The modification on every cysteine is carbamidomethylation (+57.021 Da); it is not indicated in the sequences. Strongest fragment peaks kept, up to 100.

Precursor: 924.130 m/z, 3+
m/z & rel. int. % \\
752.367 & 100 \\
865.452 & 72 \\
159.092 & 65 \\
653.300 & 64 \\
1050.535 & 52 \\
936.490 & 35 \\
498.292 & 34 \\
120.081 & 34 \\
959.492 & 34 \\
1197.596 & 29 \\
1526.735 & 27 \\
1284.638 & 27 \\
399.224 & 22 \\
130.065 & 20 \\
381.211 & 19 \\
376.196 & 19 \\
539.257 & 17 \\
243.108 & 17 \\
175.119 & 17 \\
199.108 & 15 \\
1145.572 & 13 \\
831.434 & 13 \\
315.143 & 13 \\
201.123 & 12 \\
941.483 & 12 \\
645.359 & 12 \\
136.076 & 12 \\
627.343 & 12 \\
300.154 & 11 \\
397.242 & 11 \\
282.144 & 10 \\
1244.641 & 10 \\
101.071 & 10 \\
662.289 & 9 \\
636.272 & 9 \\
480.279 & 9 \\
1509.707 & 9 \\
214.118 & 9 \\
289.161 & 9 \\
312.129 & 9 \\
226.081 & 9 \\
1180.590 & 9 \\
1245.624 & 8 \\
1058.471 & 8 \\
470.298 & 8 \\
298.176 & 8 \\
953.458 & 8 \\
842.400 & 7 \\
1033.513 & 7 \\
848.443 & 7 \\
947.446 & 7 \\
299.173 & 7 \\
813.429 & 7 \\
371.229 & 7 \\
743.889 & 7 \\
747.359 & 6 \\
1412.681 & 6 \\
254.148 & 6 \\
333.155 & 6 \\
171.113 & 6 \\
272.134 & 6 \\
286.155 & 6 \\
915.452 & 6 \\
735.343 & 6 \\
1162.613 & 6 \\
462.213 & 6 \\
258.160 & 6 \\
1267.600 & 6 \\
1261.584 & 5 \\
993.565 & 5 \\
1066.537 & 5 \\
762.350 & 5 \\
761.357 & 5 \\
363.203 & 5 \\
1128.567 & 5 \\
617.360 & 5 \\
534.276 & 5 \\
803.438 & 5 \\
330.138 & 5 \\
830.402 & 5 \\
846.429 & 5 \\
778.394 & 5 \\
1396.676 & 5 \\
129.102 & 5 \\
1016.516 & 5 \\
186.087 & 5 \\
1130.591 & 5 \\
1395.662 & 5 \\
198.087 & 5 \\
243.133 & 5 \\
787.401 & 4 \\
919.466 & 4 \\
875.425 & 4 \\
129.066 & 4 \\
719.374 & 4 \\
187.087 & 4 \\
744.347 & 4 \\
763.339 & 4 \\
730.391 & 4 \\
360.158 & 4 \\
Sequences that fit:
1. TPTVVFWQWVNQSFNAIVNYSNR [99%]
Modifications: none
Elemental formula: C129H184N34O35
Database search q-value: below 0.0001
Source protein: Sideroflexin-3 (Sfxn3, Q91V61)
Position in protein: 113-135
Order not shown by the fragments: T1-P2
Matched peaks: 752.367 y6 | 865.452 y7 | 159.092 imm. W | 653.300 y5 | 1050.535 y9 | 936.490 y8 | 498.292 b5 | 120.081 imm. F | 959.492 b8 | 1197.596 y10 | 1526.735 y13 | 1284.638 y11 | 399.224 b4 | 381.211 b4-H2O | 376.196 y3 | 539.257 y4 | 243.108 int. NQ | 175.119 y1 | 199.108 b2 | 1145.572 b9 | 831.434 b7 | 315.143 int. WQ | 201.123 int. TV | 941.483 b8-H2O | 645.359 b6 | 136.076 imm. Y | 627.343 b6-H2O | 300.154 b3 | 397.242 int. PTVV | 282.144 b3-H2O | 1244.641 b10 | 101.071 imm. Q | 636.272 y5-NH3 | 480.279 b5-H2O | 1509.707 y13-NH3 | 214.118 int. VN | 289.161 y2 | 312.129 int. NQS-H2O | 1180.590 y10-NH3 | 470.298 a5 | 298.176 int. PTV | 1033.513 y9-NH3 | 299.173 int. NAI | 813.429 b7-H2O | 371.229 a4 | 1412.681 y12 | 333.155 int. FNA | 171.113 a2 | 272.134 y2-NH3 | 286.155 int. WV | 735.343 y6-NH3 | 462.213 int. FWQ | 258.160 int. WV-CO | 1267.600 y11-NH3 | 330.138 int. NQS | 1396.676 y12-NH3 13C | 186.087 int. NA | 1395.662 y12-NH3 | 919.466 y8-NH3 | 730.391 int. PTVVFW

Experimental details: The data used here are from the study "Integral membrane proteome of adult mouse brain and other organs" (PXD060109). The sample analysed here came from Mus musculus. Experimental condition: genotype: wild type; material: forebrain; extract: integral membrane fraction (carbonate-extracted); time: adult. Proteins were cut into peptides with trypsin.